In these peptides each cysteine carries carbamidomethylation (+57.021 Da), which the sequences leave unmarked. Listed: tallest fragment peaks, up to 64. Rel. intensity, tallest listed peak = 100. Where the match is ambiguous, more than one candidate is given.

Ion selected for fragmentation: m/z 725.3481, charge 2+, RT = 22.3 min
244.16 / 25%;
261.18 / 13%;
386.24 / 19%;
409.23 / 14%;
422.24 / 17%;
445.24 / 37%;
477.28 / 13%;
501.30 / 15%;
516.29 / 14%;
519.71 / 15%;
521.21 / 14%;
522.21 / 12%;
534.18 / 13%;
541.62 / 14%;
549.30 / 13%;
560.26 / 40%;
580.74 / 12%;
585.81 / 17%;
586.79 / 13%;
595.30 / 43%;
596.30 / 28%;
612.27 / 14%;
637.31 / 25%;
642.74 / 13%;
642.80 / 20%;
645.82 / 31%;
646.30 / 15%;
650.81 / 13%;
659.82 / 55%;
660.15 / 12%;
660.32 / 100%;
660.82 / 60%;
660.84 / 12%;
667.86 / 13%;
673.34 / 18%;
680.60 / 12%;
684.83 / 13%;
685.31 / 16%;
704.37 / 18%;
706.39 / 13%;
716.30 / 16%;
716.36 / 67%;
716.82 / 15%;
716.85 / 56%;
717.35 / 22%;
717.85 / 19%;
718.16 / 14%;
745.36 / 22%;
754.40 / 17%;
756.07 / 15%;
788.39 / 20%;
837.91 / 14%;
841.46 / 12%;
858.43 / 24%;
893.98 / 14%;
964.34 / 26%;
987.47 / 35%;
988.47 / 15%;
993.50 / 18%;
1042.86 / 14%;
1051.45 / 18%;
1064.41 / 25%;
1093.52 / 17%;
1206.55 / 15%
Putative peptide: DKNSDGKIEMAEL - 99%
Mods: none
Elemental formula: C59H100N16O24S
Theoretical neutral mass: 1448.6817 Da
Precursor error: -0.0 ppm
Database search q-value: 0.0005
From protein: Calretinin (CALB2, P22676)
Protein positions: 76-88
Organism: Homo sapiens
Order not shown by the fragments: N3-S4, G6-K7, M10-A11
Ion assignments: 716.36 -> p-H2O^2; 659.82 -> b12^2; 595.30 -> b11^2; 560.26 -> b5; 445.24 -> b4; 987.47 -> b9; 244.16 -> b2; 858.43 -> b8; 745.36 -> b7; 1206.55 -> y11; 261.18 -> y2; 667.86 -> y12^2; 841.46 -> b8-NH3

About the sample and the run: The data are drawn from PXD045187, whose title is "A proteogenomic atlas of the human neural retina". The biological material was derived from Homo sapiens. Sample details: material: neural retina; clinical group: healthy (no visual impairment). Protein digestion was performed with chymotrypsin. Acquisition was done on timsTOF Pro 2. The fragment scans are low resolution (about ±0.5 m/z).